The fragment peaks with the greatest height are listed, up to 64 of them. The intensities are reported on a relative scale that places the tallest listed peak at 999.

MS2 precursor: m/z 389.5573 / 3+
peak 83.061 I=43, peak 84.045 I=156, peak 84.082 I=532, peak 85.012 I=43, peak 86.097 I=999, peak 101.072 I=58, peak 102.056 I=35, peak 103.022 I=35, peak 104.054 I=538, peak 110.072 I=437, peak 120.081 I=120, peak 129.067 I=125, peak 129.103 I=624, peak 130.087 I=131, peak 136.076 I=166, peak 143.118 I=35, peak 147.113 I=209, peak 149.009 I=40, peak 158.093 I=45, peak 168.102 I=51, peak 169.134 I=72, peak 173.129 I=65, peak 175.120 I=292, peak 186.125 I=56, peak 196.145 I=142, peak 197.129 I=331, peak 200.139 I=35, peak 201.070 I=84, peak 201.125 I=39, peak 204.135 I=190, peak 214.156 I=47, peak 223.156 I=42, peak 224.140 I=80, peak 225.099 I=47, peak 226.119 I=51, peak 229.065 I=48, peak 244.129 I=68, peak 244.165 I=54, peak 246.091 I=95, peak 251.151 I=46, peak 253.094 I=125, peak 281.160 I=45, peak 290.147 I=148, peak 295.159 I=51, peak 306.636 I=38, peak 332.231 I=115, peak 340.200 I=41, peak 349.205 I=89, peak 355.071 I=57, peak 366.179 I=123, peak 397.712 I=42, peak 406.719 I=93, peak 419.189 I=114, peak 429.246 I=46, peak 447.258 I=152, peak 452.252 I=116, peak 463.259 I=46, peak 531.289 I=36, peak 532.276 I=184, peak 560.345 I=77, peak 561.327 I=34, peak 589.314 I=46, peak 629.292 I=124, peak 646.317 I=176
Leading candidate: QIIDHIN[Deamidated]KGK
Match probability: 99%
Modified residues: deamidation on N7
Chemical formula: C51H87N15O16
Share of listed intensity explained: 54%
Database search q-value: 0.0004
From protein: Class I small soluble cyt c (naxS, Q1Q7P3)
Position in protein: 89-98
Protein's organism: Kuenenia stuttgartiensis
Residues whose order the peaks leave open: Q1-I2
Ions assigned:
147.113 → y1
204.135 → y2
332.231 → y3
447.258 → y4
560.345 → y5
349.205 → y6++
406.719 → y7++
463.259 → y8++
129.103 → y1-H2O
130.087 → y1-NH3
186.125 → y2-H2O
429.246 → y4-H2O
397.712 → y7-H2O++
224.140 → b2-H2O
452.252 → b4-H2O
589.314 → b5-H2O
295.159 → b5-H2O++
101.072 → a1
214.156 → a2
366.179 → int(IDH)
84.045 → Q-NH3 immonium
84.082 → K-NH3 immonium
86.097 → L/I immonium
110.072 → H immonium

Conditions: Organisms in this study: Candidatus Kuenenia stuttgartensis and Candidatus Brocadia sapporoensis. The sample: material: enrichment culture biomass. Peptides were generated by digestion with trypsin. For these measurements the instrument was Q Exactive and fragmentation was done by HCD.